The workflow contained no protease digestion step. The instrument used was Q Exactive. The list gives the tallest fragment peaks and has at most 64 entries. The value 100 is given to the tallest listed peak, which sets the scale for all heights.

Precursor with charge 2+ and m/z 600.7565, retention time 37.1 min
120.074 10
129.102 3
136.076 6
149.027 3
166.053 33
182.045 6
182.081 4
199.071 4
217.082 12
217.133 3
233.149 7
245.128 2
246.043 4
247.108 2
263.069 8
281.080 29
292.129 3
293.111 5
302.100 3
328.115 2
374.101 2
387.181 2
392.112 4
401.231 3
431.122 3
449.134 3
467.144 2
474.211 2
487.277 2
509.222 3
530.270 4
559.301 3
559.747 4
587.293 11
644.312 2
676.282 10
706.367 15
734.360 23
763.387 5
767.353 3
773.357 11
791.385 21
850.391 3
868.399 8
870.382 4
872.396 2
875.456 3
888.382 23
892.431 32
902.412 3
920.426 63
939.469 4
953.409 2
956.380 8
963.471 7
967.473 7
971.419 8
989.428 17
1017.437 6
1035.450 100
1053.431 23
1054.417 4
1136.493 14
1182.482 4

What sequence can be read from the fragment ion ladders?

The precursor at m/z 600.7565 with charge 2+ has a neutral mass of 1199.498 Da.

y fragments, read from the C-terminus, starting with one water and one proton (19.018):
y1 166.053: +147.035 = M(+15.99)
y2 281.080: +115.027 = D
y? 467.144: +186.064 = possibly W, or A + D, or E + G (order not shown)
y? 956.380: +489.236 = a gap that this step does not resolve
y? 1053.431: +97.051 = P
Intact peptide (MH+) less the final y ion: 147.07 = F

Beginning at a proton (1.007), read the b ions from the N-terminus:
b2 245.128: +244.121 = possibly F + P, or L/I + M (order not shown)
b3 401.231: +156.103 = R
b4 530.270: +129.039 = E
b5 587.293: +57.023 = G
b6 734.360: +147.067 = F
b7 791.385: +57.025 = G
b8 920.426: +129.041 = E
b9 1035.450: +115.024 = D
Last b ion to MH+ minus water: 147.05 = M(+15.99)

The matched sequence, FPREGFGEDM[Oxidation], has a theoretical mass of 1199.492 Da.

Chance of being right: 0.99
Assigned peaks:
1035.450	b9+
920.426	b8+
166.053	y1+
892.431	a8+
281.080	y2+
734.360	b6+
1053.431	y9+
791.385	b7+
989.428	y9-CH4SO+
706.367	a6+
217.082	y2-CH4SO+
587.293	b5+
263.069	y2-H2O+
956.380	y8+
1017.437	b9-H2O+
763.387	a7+
392.112	y3-H2O+
530.270	b4+
217.133	a2+
509.222	b9-H2O++
401.231	b3+
902.412	b8-H2O+
302.100	GED internal
449.134	y4-H2O+
559.301	a5+
644.312	PREGFG internal
245.128	b2+
467.144	y4+